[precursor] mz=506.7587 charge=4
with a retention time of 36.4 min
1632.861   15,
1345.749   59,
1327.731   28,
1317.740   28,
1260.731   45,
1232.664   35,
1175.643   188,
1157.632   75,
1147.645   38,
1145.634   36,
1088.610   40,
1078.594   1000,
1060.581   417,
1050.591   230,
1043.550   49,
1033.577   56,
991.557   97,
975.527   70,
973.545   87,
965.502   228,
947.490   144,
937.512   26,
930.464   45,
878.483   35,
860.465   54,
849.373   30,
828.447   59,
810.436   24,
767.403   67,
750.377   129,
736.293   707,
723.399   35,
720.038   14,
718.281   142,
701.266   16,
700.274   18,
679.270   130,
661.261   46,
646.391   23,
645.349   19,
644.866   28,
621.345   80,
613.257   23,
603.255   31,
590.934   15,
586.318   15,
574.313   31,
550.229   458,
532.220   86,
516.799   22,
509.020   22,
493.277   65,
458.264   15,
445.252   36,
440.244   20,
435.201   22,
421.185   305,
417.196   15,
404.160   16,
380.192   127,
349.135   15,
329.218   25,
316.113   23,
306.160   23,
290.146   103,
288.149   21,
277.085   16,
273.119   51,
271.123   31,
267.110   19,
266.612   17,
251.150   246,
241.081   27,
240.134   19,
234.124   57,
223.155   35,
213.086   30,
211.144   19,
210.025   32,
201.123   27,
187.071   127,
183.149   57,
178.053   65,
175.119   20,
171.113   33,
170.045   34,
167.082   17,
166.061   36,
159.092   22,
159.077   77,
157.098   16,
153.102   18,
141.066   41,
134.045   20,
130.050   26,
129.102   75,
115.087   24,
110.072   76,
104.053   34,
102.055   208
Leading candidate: LHELQEKLSPLGEEMRD
Conf.: 99%
Also possible: -
Mods: none | Theoretical neutral mass: 2023.0044 Da | Matched intensity: 73% | Bond coverage: 13 of 16 | Order not fixed by the main ion series: L1-H2, Q5-E6, K7-L8
Marked peaks: 134.045 -> y1, 290.146 -> y2, 421.185 -> y3, 550.229 -> y4, 679.270 -> y5, 736.293 -> y6, 849.373 -> y7, 251.150 -> b2, 380.192 -> b3, 493.277 -> b4, 750.377 -> b6, 991.557 -> b8, 1078.594 -> b9, 1175.643 -> b10, 644.866 -> b11++, 1345.749 -> b12, 273.119 -> y2-NH3, 404.160 -> y3-NH3, 532.220 -> y4-H2O, 266.612 -> y4-H2O++, 661.261 -> y5-H2O, 718.281 -> y6-H2O, 860.465 -> b7-H2O, 973.545 -> b8-H2O, 1060.581 -> b9-H2O, 1157.632 -> b10-H2O, 1327.731 -> b12-H2O, 223.155 -> a2, 1050.591 -> a9, 1147.645 -> a10, 159.077 -> internal-GE-CO, 171.113 -> internal-LG, 183.149 -> internal-PL-CO, 187.071 -> internal-GE, 201.123 -> internal-LS, 211.144 -> internal-PL, 267.110 -> internal-HE, 288.149 -> internal-MR, 316.113 -> internal-GEE, 329.218 -> internal-KLS, 458.264 -> internal-EKLS, 102.055 -> imm. E, 104.053 -> imm. M, 110.072 -> imm. H

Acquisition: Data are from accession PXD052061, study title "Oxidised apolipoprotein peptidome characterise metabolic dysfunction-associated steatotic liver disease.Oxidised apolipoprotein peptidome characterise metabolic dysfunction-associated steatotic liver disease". Origin (species): Homo sapiens. Sample details: material: serum. The analysis was done without digesting the sample with a protease. MS instrument: Q Exactive.